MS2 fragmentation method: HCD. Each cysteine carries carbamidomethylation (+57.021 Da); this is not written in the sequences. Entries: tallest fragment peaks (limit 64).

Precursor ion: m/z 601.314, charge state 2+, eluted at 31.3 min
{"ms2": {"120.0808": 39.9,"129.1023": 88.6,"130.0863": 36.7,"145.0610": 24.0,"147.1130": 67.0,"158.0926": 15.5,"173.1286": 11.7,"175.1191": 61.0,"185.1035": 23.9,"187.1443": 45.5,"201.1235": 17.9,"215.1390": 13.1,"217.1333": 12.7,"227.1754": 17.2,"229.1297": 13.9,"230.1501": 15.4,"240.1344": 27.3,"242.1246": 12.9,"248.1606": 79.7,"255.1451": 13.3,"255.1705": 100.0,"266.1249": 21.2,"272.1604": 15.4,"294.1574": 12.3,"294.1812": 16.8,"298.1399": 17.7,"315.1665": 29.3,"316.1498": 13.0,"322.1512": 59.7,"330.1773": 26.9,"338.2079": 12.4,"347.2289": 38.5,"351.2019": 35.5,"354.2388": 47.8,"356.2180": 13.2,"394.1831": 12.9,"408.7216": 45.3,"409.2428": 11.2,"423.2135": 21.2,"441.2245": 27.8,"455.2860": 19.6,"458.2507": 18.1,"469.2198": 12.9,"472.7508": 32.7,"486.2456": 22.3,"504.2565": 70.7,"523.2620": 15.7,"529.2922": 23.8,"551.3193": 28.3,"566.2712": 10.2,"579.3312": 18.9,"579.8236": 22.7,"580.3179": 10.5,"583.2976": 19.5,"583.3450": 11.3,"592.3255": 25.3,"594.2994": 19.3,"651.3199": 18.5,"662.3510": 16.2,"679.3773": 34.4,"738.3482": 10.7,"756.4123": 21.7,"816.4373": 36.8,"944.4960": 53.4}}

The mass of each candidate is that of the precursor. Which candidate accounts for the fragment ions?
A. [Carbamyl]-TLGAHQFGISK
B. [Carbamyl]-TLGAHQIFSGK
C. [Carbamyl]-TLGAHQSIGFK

The peptide is [Carbamyl]-TLGAHQSIGFK (C). Matched b and y ions: 13 for A, 12 for B and 15 for C.

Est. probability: 90%
Fragment annotation: y1-H2O+ at 129.1023, y1+ at 147.1130, y9+ at 944.4960, y7++ at 408.7216, immonium F at 120.0808, y7+ at 816.4373, y1-NH3+ at 130.0863, y3+ at 351.2019, y6+ at 679.3773, y9++ at 472.7508, b3+ at 315.1665, y5+ at 551.3193, b2-H2O+ at 240.1344, b1+ at 145.0610, y10++ at 529.2922, GAH internal at 266.1249, b6+ at 651.3199, y2+ at 294.1812, y6-NH3+ at 662.3510, b5+ at 523.2620, a2+ at 230.1501, GAHQ internal at 394.1831, b7+ at 738.3482